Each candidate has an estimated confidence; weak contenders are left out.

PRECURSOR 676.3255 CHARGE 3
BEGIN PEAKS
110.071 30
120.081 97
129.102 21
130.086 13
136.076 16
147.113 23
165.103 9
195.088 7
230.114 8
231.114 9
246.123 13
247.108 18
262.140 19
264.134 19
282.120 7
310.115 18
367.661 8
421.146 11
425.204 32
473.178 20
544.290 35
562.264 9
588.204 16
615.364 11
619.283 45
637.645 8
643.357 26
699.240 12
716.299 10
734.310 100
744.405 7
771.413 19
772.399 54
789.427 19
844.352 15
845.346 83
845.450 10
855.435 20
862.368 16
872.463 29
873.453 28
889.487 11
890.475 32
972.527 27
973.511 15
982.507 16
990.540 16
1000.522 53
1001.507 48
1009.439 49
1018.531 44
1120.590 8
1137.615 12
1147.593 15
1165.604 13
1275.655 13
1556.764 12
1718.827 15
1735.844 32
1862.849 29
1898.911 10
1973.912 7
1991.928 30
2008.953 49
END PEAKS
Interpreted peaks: 110.07 -> Imm-H, 120.08 -> Imm-F, 129.10 -> y1-18, 130.09 -> y1-17, 136.08 -> Imm-Y, 147.11 -> y1, 195.09 -> internal-GH, 230.11 -> internal-TQ, 262.14 -> y2, 264.13 -> a2, 310.12 -> internal-N(+0.98)GH, 367.66 -> y6^2, 425.20 -> y3, 473.18 -> internal-N(+0.98)GHY, 544.29 -> b4-17, 562.26 -> y4, 619.28 -> y5, 643.36 -> b5-17, 716.30 -> y6-18, 734.31 -> y6, 771.41 -> b6-18, 772.40 -> b6-17, 789.43 -> b6, 844.35 -> y7-18, 845.35 -> y7-17, 862.37 -> y7, 872.46 -> b7-18, 873.45 -> b7-17, 890.48 -> b7, 990.54 -> a8, 1000.52 -> b8-18, 1001.51 -> b8-17, 1009.44 -> y8, 1018.53 -> b8, 1147.59 -> b9-18, 1165.60 -> b9, 1275.66 -> b10-18, 1718.83 -> y14-17, 1735.84 -> y14, 1862.85 -> b15-18, 1898.91 -> y15
Ranking:
1. QYLRVETQFQN(+0.98)GHYDK - 0.99
Modifications: deamidation on N11
Error: +0.1 ppm
Matched intensity: 78%
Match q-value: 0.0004
Protein: Acetyl-CoA carboxylase 1 (ACACA, Q13085)
Position in protein: 993-1008

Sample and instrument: The biological source of the sample is Homo sapiens. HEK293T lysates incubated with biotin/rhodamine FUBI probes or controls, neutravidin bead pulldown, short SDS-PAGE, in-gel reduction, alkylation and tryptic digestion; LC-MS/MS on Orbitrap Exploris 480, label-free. Recorded for this sample: strain: HEK293T; material: cell lysate pulldown; extract: neutravidin affinity pulldown. The proteins underwent trypsin digestion. Acquisition instrument: Orbitrap Exploris 480. Fragment peaks have been charge-reduced to 1+ wherever their charge could be determined.